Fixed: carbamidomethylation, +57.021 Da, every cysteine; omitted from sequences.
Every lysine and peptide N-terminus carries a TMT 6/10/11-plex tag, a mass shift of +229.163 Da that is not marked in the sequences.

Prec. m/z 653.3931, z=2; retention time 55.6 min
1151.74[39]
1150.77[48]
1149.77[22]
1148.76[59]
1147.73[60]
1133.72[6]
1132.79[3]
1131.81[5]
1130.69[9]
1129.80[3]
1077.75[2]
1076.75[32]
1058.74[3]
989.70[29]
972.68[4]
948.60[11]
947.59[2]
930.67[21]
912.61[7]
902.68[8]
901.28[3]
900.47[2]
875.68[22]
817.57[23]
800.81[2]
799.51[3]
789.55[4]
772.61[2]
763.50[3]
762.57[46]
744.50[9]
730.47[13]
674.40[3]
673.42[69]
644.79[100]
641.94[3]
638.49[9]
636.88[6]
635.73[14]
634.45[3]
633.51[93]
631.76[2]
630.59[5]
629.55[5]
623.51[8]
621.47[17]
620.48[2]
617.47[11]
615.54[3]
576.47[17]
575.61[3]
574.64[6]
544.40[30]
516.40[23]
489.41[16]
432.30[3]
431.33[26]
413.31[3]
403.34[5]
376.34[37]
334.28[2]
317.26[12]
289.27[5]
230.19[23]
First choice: SNLEGSLK
Confidence: 99%
PTMs: only the fixed ones
Formula: C51[13C]8H102N12[15N]2O18
Mass error: +0.8 ppm
Cleavages seen: 7 of 7
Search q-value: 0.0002
Protein: Chromodomain-helicase-DNA-binding protein 1 (CHD1, O14646)
Position in protein: 1617-1624
Organism: Homo sapiens
Neutral mass: 1304.772 Da
Ion assignments:
289.27: a1
317.26: b1
376.34: y1
403.34: a2
413.31: b2-H2O
431.33: b2
432.30: b2 iso1
489.41: y2
516.40: a3
544.40: b3
576.47: y3
615.54: y4-H2O
633.51: y4
634.45: y4 iso1
644.79: prec-H2O^2+
673.42: b4
674.40: b4 iso1
730.47: b5
744.50: y5-H2O
762.57: y5
763.50: y5 iso1
789.55: a6
799.51: b6-H2O
817.57: b6
875.68: y6
912.61: b7-H2O
930.67: b7
972.68: y7-NH3
989.70: y7

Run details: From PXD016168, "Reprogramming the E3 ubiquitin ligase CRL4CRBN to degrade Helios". organism=Homo sapiens. Experimental condition: run type: fraction series; strain: Jurkat; material: cells; health: T-cell acute lymphoblastic leukemia cell line; time: 4 hours; tmt channels: vehicle (DMSO) x3, ALV1 1 µM, ALV2 1 µM; fraction: 20. Cleavage enzyme: trypsin. Fragmentation by CID; spectra measured on Orbitrap Fusion Lumos. Low-resolution MS/MS; allow 0.5 m/z on fragment masses.